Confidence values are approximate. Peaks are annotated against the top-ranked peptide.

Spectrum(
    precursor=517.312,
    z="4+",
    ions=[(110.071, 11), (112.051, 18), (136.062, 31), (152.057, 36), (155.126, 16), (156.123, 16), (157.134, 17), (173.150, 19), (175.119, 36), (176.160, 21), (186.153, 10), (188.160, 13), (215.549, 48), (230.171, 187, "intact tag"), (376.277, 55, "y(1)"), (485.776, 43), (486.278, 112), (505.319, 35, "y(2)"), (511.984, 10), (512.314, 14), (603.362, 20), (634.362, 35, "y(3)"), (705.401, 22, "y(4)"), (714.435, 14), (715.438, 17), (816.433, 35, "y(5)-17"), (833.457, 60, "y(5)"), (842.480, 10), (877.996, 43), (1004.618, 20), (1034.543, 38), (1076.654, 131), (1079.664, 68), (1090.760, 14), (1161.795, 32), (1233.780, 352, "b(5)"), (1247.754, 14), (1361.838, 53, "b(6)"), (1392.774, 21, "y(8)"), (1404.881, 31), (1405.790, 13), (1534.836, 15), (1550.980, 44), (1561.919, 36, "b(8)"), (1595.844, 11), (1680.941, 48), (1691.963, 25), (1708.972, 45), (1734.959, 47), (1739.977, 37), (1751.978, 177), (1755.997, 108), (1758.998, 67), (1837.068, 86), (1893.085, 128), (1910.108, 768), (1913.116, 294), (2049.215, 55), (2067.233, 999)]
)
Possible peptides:
1) (tmt)-SK(tmt)SK(tmt)DQAEEK(tmt) (0.90)
Share of listed intensity explained: 19%
Bond coverage: 6 of 9
Protein's organism: Homo sapiens

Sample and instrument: This sample is of Homo sapiens origin. Sample conditions: strain: iPSC line with NKX2-1 GFP and SFTPC tdTomato reporters; material: iPSC-derived alveolar epithelial type 2 cells; genotype: doxycycline-inducible KRAS G12D in AAVS1; extract: whole proteome; tmt mix: doxycycline vs vehicle. Protease for the digest: trypsin. The instrument was Q Exactive HF-X. The peak lists were processed by MaxQuant, which moves fragments of known charge to their 1+ m/z.